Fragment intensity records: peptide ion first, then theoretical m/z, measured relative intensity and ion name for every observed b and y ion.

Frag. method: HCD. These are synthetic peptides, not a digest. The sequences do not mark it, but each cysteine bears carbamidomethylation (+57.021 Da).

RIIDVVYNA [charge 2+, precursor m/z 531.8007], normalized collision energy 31
mass_to_charge:204.0979 | RelativeIntensity:0.16 | ann:y2; mass_to_charge:348.7238 | RelativeIntensity:0.01 | ann:b6++; mass_to_charge:367.1612 | RelativeIntensity:0.04 | ann:y3; mass_to_charge:383.2765 | RelativeIntensity:0.02 | ann:b3;
mass_to_charge:498.3035 | RelativeIntensity:0.28 | ann:b4; mass_to_charge:597.3719 | RelativeIntensity:0.56 | ann:b5; mass_to_charge:696.4403 | RelativeIntensity:1.00 | ann:b6; mass_to_charge:859.5036 | RelativeIntensity:0.35 | ann:b7;
mass_to_charge:973.5466 | RelativeIntensity:0.03 | ann:b8

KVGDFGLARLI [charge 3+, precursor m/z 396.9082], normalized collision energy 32
mass_to_charge:132.1019 | RelativeIntensity:0.02 | ann:y1; mass_to_charge:228.1707 | RelativeIntensity:0.02 | ann:b2; mass_to_charge:245.1860 | RelativeIntensity:0.04 | ann:y2; mass_to_charge:285.1921 | RelativeIntensity:0.03 | ann:b3;
mass_to_charge:293.2078 | RelativeIntensity:0.03 | ann:y5++; mass_to_charge:400.2191 | RelativeIntensity:0.28 | ann:b4; mass_to_charge:401.2871 | RelativeIntensity:0.11 | ann:y3; mass_to_charge:472.3242 | RelativeIntensity:1.00 | ann:y4;
mass_to_charge:472.7693 | RelativeIntensity:0.03 | ann:b9++; mass_to_charge:547.2875 | RelativeIntensity:0.06 | ann:b5; mass_to_charge:585.4083 | RelativeIntensity:0.20 | ann:y5; mass_to_charge:604.3090 | RelativeIntensity:0.16 | ann:b6;
mass_to_charge:642.4297 | RelativeIntensity:0.13 | ann:y6; mass_to_charge:717.3930 | RelativeIntensity:0.02 | ann:b7

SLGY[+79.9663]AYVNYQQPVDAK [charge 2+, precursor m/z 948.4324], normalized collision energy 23
mass_to_charge:147.1128 | RelativeIntensity:0.06 | ann:y1; mass_to_charge:201.1234 | RelativeIntensity:0.04 | ann:b2; mass_to_charge:218.1499 | RelativeIntensity:0.16 | ann:y2; mass_to_charge:258.1448 | RelativeIntensity:0.05 | ann:b3;
mass_to_charge:333.1768 | RelativeIntensity:0.22 | ann:y3; mass_to_charge:501.1745 | RelativeIntensity:0.28 | ann:b4; mass_to_charge:529.2980 | RelativeIntensity:1.00 | ann:y5; mass_to_charge:572.2116 | RelativeIntensity:0.26 | ann:b5;
mass_to_charge:657.3566 | RelativeIntensity:0.23 | ann:y6; mass_to_charge:735.2750 | RelativeIntensity:0.28 | ann:b6; mass_to_charge:785.4152 | RelativeIntensity:0.22 | ann:y7; mass_to_charge:819.8636 | RelativeIntensity:0.02 | ann:y13++;
mass_to_charge:834.3433 | RelativeIntensity:0.36 | ann:b7; mass_to_charge:848.3743 | RelativeIntensity:0.26 | ann:y14++; mass_to_charge:904.9164 | RelativeIntensity:0.02 | ann:y15++; mass_to_charge:1062.5215 | RelativeIntensity:1.00 | ann:y9;
mass_to_charge:1111.4496 | RelativeIntensity:0.12 | ann:b9; mass_to_charge:1161.5898 | RelativeIntensity:0.54 | ann:y10; mass_to_charge:1239.5082 | RelativeIntensity:0.13 | ann:b10; mass_to_charge:1324.6532 | RelativeIntensity:0.41 | ann:y11;
mass_to_charge:1367.5668 | RelativeIntensity:0.30 | ann:b11; mass_to_charge:1395.6903 | RelativeIntensity:0.28 | ann:y12; mass_to_charge:1563.6880 | RelativeIntensity:0.04 | ann:b13; mass_to_charge:1678.7148 | RelativeIntensity:0.04 | ann:b14;
mass_to_charge:1695.7415 | RelativeIntensity:0.02 | ann:y14

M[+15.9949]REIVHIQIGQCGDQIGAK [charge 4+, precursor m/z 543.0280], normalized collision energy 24
mass_to_charge:147.1128 | RelativeIntensity:0.08 | ann:y1; mass_to_charge:218.1499 | RelativeIntensity:0.03 | ann:y2; mass_to_charge:258.6606 | RelativeIntensity:0.02 | ann:y5++; mass_to_charge:275.1714 | RelativeIntensity:0.24 | ann:y3;
mass_to_charge:344.6848 | RelativeIntensity:0.03 | ann:y7++; mass_to_charge:388.2554 | RelativeIntensity:0.14 | ann:y4; mass_to_charge:391.7025 | RelativeIntensity:0.04 | ann:b6++; mass_to_charge:398.5535 | RelativeIntensity:0.06 | ann:b10+++;
mass_to_charge:424.7002 | RelativeIntensity:0.21 | ann:y8++; mass_to_charge:441.2397 | RelativeIntensity:0.17 | ann:b11+++; mass_to_charge:448.2446 | RelativeIntensity:0.02 | ann:b7++; mass_to_charge:494.5833 | RelativeIntensity:0.07 | ann:b12+++;
mass_to_charge:512.2739 | RelativeIntensity:0.44 | ann:b8++; mass_to_charge:516.3140 | RelativeIntensity:0.17 | ann:y5; mass_to_charge:551.9327 | RelativeIntensity:0.03 | ann:b14+++; mass_to_charge:568.8159 | RelativeIntensity:0.48 | ann:b9++;
mass_to_charge:597.3266 | RelativeIntensity:0.83 | ann:b10++; mass_to_charge:631.3409 | RelativeIntensity:0.32 | ann:y6; mass_to_charge:661.3559 | RelativeIntensity:1.00 | ann:b11++; mass_to_charge:688.3624 | RelativeIntensity:0.84 | ann:y7;
mass_to_charge:741.3712 | RelativeIntensity:0.09 | ann:b12++; mass_to_charge:769.8820 | RelativeIntensity:0.04 | ann:b13++; mass_to_charge:827.3954 | RelativeIntensity:0.10 | ann:b14++; mass_to_charge:848.3931 | RelativeIntensity:0.34 | ann:y8;
mass_to_charge:891.4247 | RelativeIntensity:0.11 | ann:b15++

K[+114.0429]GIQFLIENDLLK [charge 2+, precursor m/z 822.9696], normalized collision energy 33
mass_to_charge:147.1128 | RelativeIntensity:0.34 | ann:y1; mass_to_charge:260.1969 | RelativeIntensity:0.25 | ann:y2; mass_to_charge:300.1666 | RelativeIntensity:0.34 | ann:b2; mass_to_charge:373.2809 | RelativeIntensity:0.16 | ann:y3;
mass_to_charge:413.2507 | RelativeIntensity:1.00 | ann:b3; mass_to_charge:541.3093 | RelativeIntensity:0.26 | ann:b4; mass_to_charge:602.3508 | RelativeIntensity:0.31 | ann:y5; mass_to_charge:688.3777 | RelativeIntensity:0.32 | ann:b5;
mass_to_charge:731.3934 | RelativeIntensity:0.71 | ann:y6; mass_to_charge:801.4617 | RelativeIntensity:0.37 | ann:b6; mass_to_charge:844.4775 | RelativeIntensity:0.84 | ann:y7; mass_to_charge:914.5458 | RelativeIntensity:0.34 | ann:b7;
mass_to_charge:957.5615 | RelativeIntensity:0.87 | ann:y8; mass_to_charge:1104.6299 | RelativeIntensity:0.98 | ann:y9; mass_to_charge:1157.6313 | RelativeIntensity:0.85 | ann:b9; mass_to_charge:1232.6885 | RelativeIntensity:0.57 | ann:y10;
mass_to_charge:1272.6583 | RelativeIntensity:0.18 | ann:b10; mass_to_charge:1345.7726 | RelativeIntensity:0.26 | ann:y11; mass_to_charge:1385.7423 | RelativeIntensity:0.11 | ann:b11; mass_to_charge:1402.7941 | RelativeIntensity:0.39 | ann:y12

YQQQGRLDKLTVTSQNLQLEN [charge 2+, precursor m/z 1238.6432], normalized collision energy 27
mass_to_charge:292.1292 | RelativeIntensity:0.03 | ann:b2; mass_to_charge:503.2460 | RelativeIntensity:0.06 | ann:y4; mass_to_charge:616.3301 | RelativeIntensity:0.02 | ann:y5; mass_to_charge:730.3730 | RelativeIntensity:0.02 | ann:y6;
mass_to_charge:744.4069 | RelativeIntensity:0.02 | ann:y13++; mass_to_charge:761.3689 | RelativeIntensity:0.02 | ann:b6; mass_to_charge:858.4316 | RelativeIntensity:0.02 | ann:y7; mass_to_charge:874.4530 | RelativeIntensity:0.05 | ann:b7;
mass_to_charge:930.9818 | RelativeIntensity:0.09 | ann:b16++; mass_to_charge:945.4636 | RelativeIntensity:0.03 | ann:y8; mass_to_charge:965.0236 | RelativeIntensity:0.03 | ann:y17++; mass_to_charge:987.5238 | RelativeIntensity:0.20 | ann:b17++;
mass_to_charge:989.4799 | RelativeIntensity:0.17 | ann:b8; mass_to_charge:1029.0529 | RelativeIntensity:0.04 | ann:y18++; mass_to_charge:1046.5112 | RelativeIntensity:0.07 | ann:y9; mass_to_charge:1051.5531 | RelativeIntensity:0.38 | ann:b18++;
mass_to_charge:1093.0822 | RelativeIntensity:0.05 | ann:y19++; mass_to_charge:1108.0951 | RelativeIntensity:0.30 | ann:b19++; mass_to_charge:1117.5748 | RelativeIntensity:0.09 | ann:b9; mass_to_charge:1172.6165 | RelativeIntensity:0.47 | ann:b20++;
mass_to_charge:1230.6589 | RelativeIntensity:1.00 | ann:b10; mass_to_charge:1246.6273 | RelativeIntensity:0.03 | ann:y11; mass_to_charge:1331.7067 | RelativeIntensity:0.04 | ann:b11; mass_to_charge:1430.7750 | RelativeIntensity:0.18 | ann:b12;
mass_to_charge:1487.8064 | RelativeIntensity:0.04 | ann:y13; mass_to_charge:1531.8228 | RelativeIntensity:0.06 | ann:b13; mass_to_charge:1618.8547 | RelativeIntensity:0.02 | ann:b14; mass_to_charge:1746.9133 | RelativeIntensity:0.04 | ann:b15

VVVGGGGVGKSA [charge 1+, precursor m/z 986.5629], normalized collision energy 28
mass_to_charge:199.1441 | RelativeIntensity:0.09 | ann:b2; mass_to_charge:305.1819 | RelativeIntensity:0.11 | ann:y3; mass_to_charge:355.2340 | RelativeIntensity:0.07 | ann:b4; mass_to_charge:362.2034 | RelativeIntensity:0.38 | ann:y4;
mass_to_charge:461.2718 | RelativeIntensity:0.17 | ann:y5; mass_to_charge:469.2769 | RelativeIntensity:0.10 | ann:b6; mass_to_charge:518.2933 | RelativeIntensity:0.22 | ann:y6; mass_to_charge:526.2984 | RelativeIntensity:0.97 | ann:b7;
mass_to_charge:575.3148 | RelativeIntensity:0.39 | ann:y7; mass_to_charge:625.3668 | RelativeIntensity:0.77 | ann:b8; mass_to_charge:632.3362 | RelativeIntensity:0.28 | ann:y8; mass_to_charge:682.3882 | RelativeIntensity:0.32 | ann:b9;
mass_to_charge:689.3577 | RelativeIntensity:1.00 | ann:y9; mass_to_charge:788.4261 | RelativeIntensity:0.98 | ann:y10; mass_to_charge:810.4832 | RelativeIntensity:0.38 | ann:b10; mass_to_charge:887.4945 | RelativeIntensity:0.08 | ann:y11;
mass_to_charge:897.5153 | RelativeIntensity:0.91 | ann:b11

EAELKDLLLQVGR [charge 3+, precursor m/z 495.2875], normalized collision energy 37
mass_to_charge:175.1190 | RelativeIntensity:0.22 | ann:y1; mass_to_charge:201.0870 | RelativeIntensity:0.07 | ann:b2; mass_to_charge:232.1404 | RelativeIntensity:0.31 | ann:y2; mass_to_charge:286.6794 | RelativeIntensity:0.02 | ann:y5++;
mass_to_charge:330.1296 | RelativeIntensity:0.09 | ann:b3; mass_to_charge:331.2088 | RelativeIntensity:0.63 | ann:y3; mass_to_charge:459.2674 | RelativeIntensity:1.00 | ann:y4; mass_to_charge:521.3244 | RelativeIntensity:0.03 | ann:y9++;
mass_to_charge:571.3086 | RelativeIntensity:0.02 | ann:b5; mass_to_charge:572.3515 | RelativeIntensity:0.80 | ann:y5; mass_to_charge:685.4355 | RelativeIntensity:0.12 | ann:y6; mass_to_charge:686.3356 | RelativeIntensity:0.08 | ann:b6;
mass_to_charge:798.5196 | RelativeIntensity:0.07 | ann:y7; mass_to_charge:799.4196 | RelativeIntensity:0.10 | ann:b7; mass_to_charge:912.5037 | RelativeIntensity:0.03 | ann:b8; mass_to_charge:913.5466 | RelativeIntensity:0.11 | ann:y8;
mass_to_charge:1041.6415 | RelativeIntensity:0.02 | ann:y9

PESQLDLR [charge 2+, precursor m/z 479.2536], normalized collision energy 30
mass_to_charge:175.1190 | RelativeIntensity:0.09 | ann:y1; mass_to_charge:227.1026 | RelativeIntensity:0.31 | ann:b2; mass_to_charge:288.2030 | RelativeIntensity:0.75 | ann:y2; mass_to_charge:314.1347 | RelativeIntensity:0.07 | ann:b3;
mass_to_charge:403.2299 | RelativeIntensity:0.08 | ann:y3; mass_to_charge:442.1932 | RelativeIntensity:0.05 | ann:b4; mass_to_charge:516.3140 | RelativeIntensity:0.12 | ann:y4; mass_to_charge:644.3726 | RelativeIntensity:0.10 | ann:y5;
mass_to_charge:670.3043 | RelativeIntensity:0.13 | ann:b6; mass_to_charge:731.4046 | RelativeIntensity:1.00 | ann:y6; mass_to_charge:860.4472 | RelativeIntensity:0.63 | ann:y7

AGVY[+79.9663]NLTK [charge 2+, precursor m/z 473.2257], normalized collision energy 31
mass_to_charge:129.0659 | RelativeIntensity:0.17 | ann:b2; mass_to_charge:147.1128 | RelativeIntensity:0.24 | ann:y1; mass_to_charge:228.1343 | RelativeIntensity:0.07 | ann:b3; mass_to_charge:248.1605 | RelativeIntensity:0.28 | ann:y2;
mass_to_charge:361.2445 | RelativeIntensity:0.09 | ann:y3; mass_to_charge:409.1964 | RelativeIntensity:0.44 | ann:y6++; mass_to_charge:437.7072 | RelativeIntensity:0.47 | ann:y7++; mass_to_charge:471.1639 | RelativeIntensity:0.12 | ann:b4;
mass_to_charge:475.2875 | RelativeIntensity:0.15 | ann:y4; mass_to_charge:585.2068 | RelativeIntensity:0.05 | ann:b5; mass_to_charge:698.2909 | RelativeIntensity:0.04 | ann:b6; mass_to_charge:718.3171 | RelativeIntensity:1.00 | ann:y5;
mass_to_charge:817.3856 | RelativeIntensity:0.20 | ann:y6; mass_to_charge:874.4070 | RelativeIntensity:0.28 | ann:y7

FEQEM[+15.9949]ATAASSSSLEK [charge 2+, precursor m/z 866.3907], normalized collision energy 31
mass_to_charge:147.1128 | RelativeIntensity:0.21 | ann:y1; mass_to_charge:276.1554 | RelativeIntensity:0.23 | ann:y2; mass_to_charge:277.1183 | RelativeIntensity:0.48 | ann:b2; mass_to_charge:389.2395 | RelativeIntensity:0.14 | ann:y3;
mass_to_charge:476.2715 | RelativeIntensity:0.21 | ann:y4; mass_to_charge:534.2195 | RelativeIntensity:0.25 | ann:b4; mass_to_charge:563.3035 | RelativeIntensity:0.21 | ann:y5; mass_to_charge:650.3356 | RelativeIntensity:0.30 | ann:y6;
mass_to_charge:681.2549 | RelativeIntensity:0.12 | ann:b5; mass_to_charge:728.3352 | RelativeIntensity:0.05 | ann:y14++; mass_to_charge:737.3676 | RelativeIntensity:0.81 | ann:y7; mass_to_charge:752.2920 | RelativeIntensity:0.05 | ann:b6;
mass_to_charge:808.4047 | RelativeIntensity:0.89 | ann:y8; mass_to_charge:879.4418 | RelativeIntensity:0.93 | ann:y9; mass_to_charge:980.4895 | RelativeIntensity:1.00 | ann:y10; mass_to_charge:1051.5266 | RelativeIntensity:0.78 | ann:y11;
mass_to_charge:1198.5620 | RelativeIntensity:0.39 | ann:y12; mass_to_charge:1327.6046 | RelativeIntensity:0.32 | ann:y13; mass_to_charge:1455.6632 | RelativeIntensity:0.08 | ann:y14

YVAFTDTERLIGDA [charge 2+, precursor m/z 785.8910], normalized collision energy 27
mass_to_charge:205.0819 | RelativeIntensity:0.07 | ann:y2; mass_to_charge:262.1034 | RelativeIntensity:0.12 | ann:y3; mass_to_charge:263.1390 | RelativeIntensity:1.00 | ann:b2; mass_to_charge:334.1761 | RelativeIntensity:0.61 | ann:b3;
mass_to_charge:375.1874 | RelativeIntensity:0.10 | ann:y4; mass_to_charge:481.2445 | RelativeIntensity:0.07 | ann:b4; mass_to_charge:542.2589 | RelativeIntensity:0.16 | ann:b9++; mass_to_charge:582.2922 | RelativeIntensity:0.04 | ann:b5;
mass_to_charge:598.8010 | RelativeIntensity:0.17 | ann:b10++; mass_to_charge:644.3726 | RelativeIntensity:0.10 | ann:y6; mass_to_charge:655.3430 | RelativeIntensity:0.03 | ann:b11++; mass_to_charge:741.3672 | RelativeIntensity:0.03 | ann:b13++;
mass_to_charge:773.4152 | RelativeIntensity:0.07 | ann:y7; mass_to_charge:874.4629 | RelativeIntensity:0.15 | ann:y8; mass_to_charge:989.4898 | RelativeIntensity:0.31 | ann:y9; mass_to_charge:1083.5105 | RelativeIntensity:0.07 | ann:b9;
mass_to_charge:1090.5375 | RelativeIntensity:0.73 | ann:y10; mass_to_charge:1196.5946 | RelativeIntensity:0.20 | ann:b10; mass_to_charge:1237.6060 | RelativeIntensity:0.50 | ann:y11; mass_to_charge:1308.6431 | RelativeIntensity:0.97 | ann:y12;
mass_to_charge:1407.7114 | RelativeIntensity:0.03 | ann:y13

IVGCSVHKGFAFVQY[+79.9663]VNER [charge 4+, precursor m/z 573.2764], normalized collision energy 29
mass_to_charge:175.1190 | RelativeIntensity:0.13 | ann:y1; mass_to_charge:213.1598 | RelativeIntensity:0.43 | ann:b2; mass_to_charge:270.1812 | RelativeIntensity:0.06 | ann:b3; mass_to_charge:304.1616 | RelativeIntensity:0.07 | ann:y2;
mass_to_charge:418.2045 | RelativeIntensity:0.45 | ann:y3; mass_to_charge:430.2119 | RelativeIntensity:0.04 | ann:b4; mass_to_charge:444.6842 | RelativeIntensity:0.22 | ann:y6++; mass_to_charge:494.2184 | RelativeIntensity:0.14 | ann:y7++;
mass_to_charge:517.2729 | RelativeIntensity:0.43 | ann:y4; mass_to_charge:578.8002 | RelativeIntensity:0.09 | ann:b11++; mass_to_charge:652.3344 | RelativeIntensity:0.21 | ann:b12++; mass_to_charge:693.3153 | RelativeIntensity:0.27 | ann:y17+++;
mass_to_charge:701.8687 | RelativeIntensity:0.12 | ann:b13++; mass_to_charge:726.3381 | RelativeIntensity:0.12 | ann:y18+++; mass_to_charge:753.3712 | RelativeIntensity:0.05 | ann:b7; mass_to_charge:760.3026 | RelativeIntensity:1.00 | ann:y5;
mass_to_charge:765.8979 | RelativeIntensity:0.07 | ann:b14++; mass_to_charge:769.3636 | RelativeIntensity:0.04 | ann:y12++; mass_to_charge:837.8931 | RelativeIntensity:0.07 | ann:y13++; mass_to_charge:887.4128 | RelativeIntensity:0.07 | ann:b15++;
mass_to_charge:888.3611 | RelativeIntensity:0.64 | ann:y6; mass_to_charge:930.9433 | RelativeIntensity:0.06 | ann:y15++; mass_to_charge:987.4296 | RelativeIntensity:0.17 | ann:y7